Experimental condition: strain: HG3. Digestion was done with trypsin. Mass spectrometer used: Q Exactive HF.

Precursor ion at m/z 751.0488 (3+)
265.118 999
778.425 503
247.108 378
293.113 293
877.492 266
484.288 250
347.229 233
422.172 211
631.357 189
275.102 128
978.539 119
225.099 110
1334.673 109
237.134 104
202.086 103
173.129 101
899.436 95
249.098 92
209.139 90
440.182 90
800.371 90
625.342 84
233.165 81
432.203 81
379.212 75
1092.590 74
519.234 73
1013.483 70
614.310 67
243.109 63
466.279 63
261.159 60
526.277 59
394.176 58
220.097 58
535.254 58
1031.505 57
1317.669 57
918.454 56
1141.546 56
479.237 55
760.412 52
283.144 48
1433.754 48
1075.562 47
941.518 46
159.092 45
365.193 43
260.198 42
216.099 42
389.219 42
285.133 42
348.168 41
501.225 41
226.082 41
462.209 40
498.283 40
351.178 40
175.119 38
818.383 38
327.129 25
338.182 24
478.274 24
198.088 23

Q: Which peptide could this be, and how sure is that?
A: EYFLQHVNQNTVFFHSLK
P(correct): 0.99

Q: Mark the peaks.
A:
m/z 260.20: y2+
m/z 347.23: y3+
m/z 484.29: y4+
m/z 631.36: y5+
m/z 778.43: y6+
m/z 877.49: y7+
m/z 978.54: y8+
m/z 1092.59: y9+
m/z 1334.67: y11+
m/z 1433.75: y12+
m/z 293.11: b2+
m/z 440.18: b3+
m/z 818.38: b6+
m/z 466.28: y4-H2O+
m/z 760.41: y6-H2O+
m/z 1075.56: y9-NH3+
m/z 1317.67: y11-NH3+
m/z 275.10: b2-H2O+
m/z 422.17: b3-H2O+
m/z 535.25: b4-H2O+
m/z 800.37: b6-H2O+
m/z 899.44: b7-H2O+
m/z 1013.48: b8-H2O+
m/z 1141.55: b9-H2O+
m/z 265.12: a2+
m/z 198.09: internal NT-H2O
m/z 209.14: internal HV-CO
m/z 216.10: internal NT
m/z 225.10: internal HS
m/z 233.17: internal FL-CO
m/z 237.13: internal HV
m/z 243.11: internal NQ
m/z 261.16: internal FL
m/z 285.13: internal FH
m/z 338.18: internal HSL
m/z 351.18: internal HVN
m/z 365.19: internal QHV
m/z 379.21: internal LQH
m/z 389.22: internal FLQ
m/z 432.20: internal FFH
m/z 478.27: internal LQHV
m/z 479.24: internal QHVN
m/z 519.23: internal FFHS
m/z 526.28: internal FLQH

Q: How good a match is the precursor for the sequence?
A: Taking 751.0480 as the calculated m/z, the error equals +1.1 ppm.